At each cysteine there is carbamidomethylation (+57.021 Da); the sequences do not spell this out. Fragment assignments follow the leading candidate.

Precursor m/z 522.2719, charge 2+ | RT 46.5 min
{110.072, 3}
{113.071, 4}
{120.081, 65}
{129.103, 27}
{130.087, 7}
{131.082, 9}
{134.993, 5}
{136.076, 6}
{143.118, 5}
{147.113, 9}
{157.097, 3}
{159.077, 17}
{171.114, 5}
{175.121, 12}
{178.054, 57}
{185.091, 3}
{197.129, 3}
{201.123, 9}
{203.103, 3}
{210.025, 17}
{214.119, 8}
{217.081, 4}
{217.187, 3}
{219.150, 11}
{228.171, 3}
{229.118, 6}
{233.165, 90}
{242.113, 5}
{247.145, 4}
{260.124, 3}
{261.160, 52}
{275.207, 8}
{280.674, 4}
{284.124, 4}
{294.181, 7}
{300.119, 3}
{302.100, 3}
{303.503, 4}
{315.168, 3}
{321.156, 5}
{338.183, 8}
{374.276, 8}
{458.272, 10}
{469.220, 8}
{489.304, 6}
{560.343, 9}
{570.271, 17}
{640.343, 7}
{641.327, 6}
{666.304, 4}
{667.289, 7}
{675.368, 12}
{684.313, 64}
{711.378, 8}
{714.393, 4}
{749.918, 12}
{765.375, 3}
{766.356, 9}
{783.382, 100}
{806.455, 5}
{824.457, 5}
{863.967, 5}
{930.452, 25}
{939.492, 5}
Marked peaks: 783.382 [y6] | 233.165 [a2] | 120.081 [imm F] | 684.313 [y5] | 261.160 [b2] | 930.452 [y7] | 570.271 [y4] | 175.121 [y1] | 219.150 [internal FV-CO] | 766.356 [y6-NH3] | 338.183 [y2] | 469.220 [y3] | 214.119 [internal VN] | 667.289 [y5-NH3] | 136.076 [imm Y] | 321.156 [y2-NH3] | 666.304 [y5-H2O] | 247.145 [internal FV] | 315.168 [internal VNT] | 765.375 [y6-H2O]
Proposed sequence: LFVNTMYR
Probability correct: 99%
Modifications: none; Chemical formula: C48H74N12O12S; Calculated mass: 1042.5270 Da; Share of listed intensity explained: 59%; Source protein: DUF5057 domain-containing protein (KB449_05050, A0ABT6TBV2); Position in protein: 685-692; Residues the ladder does not order: none

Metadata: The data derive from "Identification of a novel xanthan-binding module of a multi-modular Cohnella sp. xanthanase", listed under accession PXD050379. This sample is of Cohnella sp. origin. Sample conditions: strain: 56 VKM B-36720; genome: JAZDQE000000000; material: culture supernatant (secretome); extract: in-gel tryptic digest. Protein digestion was performed with trypsin. How were the spectra acquired? On Q Exactive HF, using HCD.